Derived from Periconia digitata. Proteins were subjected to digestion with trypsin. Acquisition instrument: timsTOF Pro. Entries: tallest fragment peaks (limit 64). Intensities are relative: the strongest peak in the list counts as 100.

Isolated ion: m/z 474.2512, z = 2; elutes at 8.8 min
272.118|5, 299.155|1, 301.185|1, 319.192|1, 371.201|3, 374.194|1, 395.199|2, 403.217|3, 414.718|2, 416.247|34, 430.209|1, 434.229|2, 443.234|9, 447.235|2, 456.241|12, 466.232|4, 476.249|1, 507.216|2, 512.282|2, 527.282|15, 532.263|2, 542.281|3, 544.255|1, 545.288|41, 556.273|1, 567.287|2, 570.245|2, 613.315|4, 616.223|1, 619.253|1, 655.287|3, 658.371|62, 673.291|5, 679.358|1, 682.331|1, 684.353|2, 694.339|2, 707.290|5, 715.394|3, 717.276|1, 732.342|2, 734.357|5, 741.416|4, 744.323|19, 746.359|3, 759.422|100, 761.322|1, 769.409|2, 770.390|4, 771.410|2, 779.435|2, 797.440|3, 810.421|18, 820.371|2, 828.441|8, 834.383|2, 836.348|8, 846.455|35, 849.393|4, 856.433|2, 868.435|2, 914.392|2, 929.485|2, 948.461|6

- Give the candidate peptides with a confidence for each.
  TSTLEPTAK
Assignment confidence: confident

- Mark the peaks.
  y7: 759.422
y6: 658.371
y5: 545.288
y8: 846.455
y4: 416.247
y5-18: 527.282
y8-18: 828.441
b3-18: 272.118
y7-18: 741.416
b4: 403.217
y8-18^2: 414.718
b5: 532.263
y3: 319.192
y3-18: 301.185

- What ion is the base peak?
  The ion at m/z 759.422 is y7, corresponding to the last 7 residues (TLEPTAK), charge 1+.

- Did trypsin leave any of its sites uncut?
  None present.

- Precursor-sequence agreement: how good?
  Since the calculated m/z is 474.2558, the error works out to -9.8 ppm.